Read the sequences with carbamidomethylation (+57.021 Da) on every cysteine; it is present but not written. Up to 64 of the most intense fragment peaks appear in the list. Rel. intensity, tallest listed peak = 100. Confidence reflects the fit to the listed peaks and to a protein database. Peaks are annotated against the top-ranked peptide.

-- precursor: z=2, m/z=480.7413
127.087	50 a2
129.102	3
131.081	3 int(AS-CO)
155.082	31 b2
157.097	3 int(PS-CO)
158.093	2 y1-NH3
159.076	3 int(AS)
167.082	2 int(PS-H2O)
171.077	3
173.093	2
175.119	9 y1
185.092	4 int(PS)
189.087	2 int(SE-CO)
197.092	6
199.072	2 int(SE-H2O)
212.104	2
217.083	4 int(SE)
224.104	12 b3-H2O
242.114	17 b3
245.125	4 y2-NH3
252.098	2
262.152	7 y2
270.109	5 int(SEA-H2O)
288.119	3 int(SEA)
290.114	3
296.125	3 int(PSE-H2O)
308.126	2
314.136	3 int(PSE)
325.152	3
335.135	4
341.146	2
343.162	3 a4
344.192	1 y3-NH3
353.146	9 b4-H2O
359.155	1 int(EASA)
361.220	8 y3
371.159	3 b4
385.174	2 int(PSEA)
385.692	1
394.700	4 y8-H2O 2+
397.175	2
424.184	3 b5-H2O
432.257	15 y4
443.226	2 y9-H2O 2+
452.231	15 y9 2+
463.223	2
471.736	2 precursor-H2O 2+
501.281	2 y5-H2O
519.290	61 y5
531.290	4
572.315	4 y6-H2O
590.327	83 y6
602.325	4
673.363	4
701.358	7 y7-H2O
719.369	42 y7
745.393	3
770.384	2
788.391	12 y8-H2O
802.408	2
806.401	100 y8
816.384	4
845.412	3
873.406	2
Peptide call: GPSEASAVSR
Confidence: 99%
Modified residues: none
Chemical formula: C38H65N13O16
Cleavages seen: 9 of 9
Source protein: Uncharacterized protein (TGME49_250820, A0A125YIE5)
Protein positions: 971-980
Observed mass: 959.468 Da
Residues the ladder does not order: none

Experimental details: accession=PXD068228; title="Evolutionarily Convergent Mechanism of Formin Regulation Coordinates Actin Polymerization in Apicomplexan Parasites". Derived from Toxoplasma gondii ME49. Experimental condition: strain: ME49; extract: in-gel tryptic digest. Digestion was done with trypsin. These spectra were measured on Orbitrap Eclipse.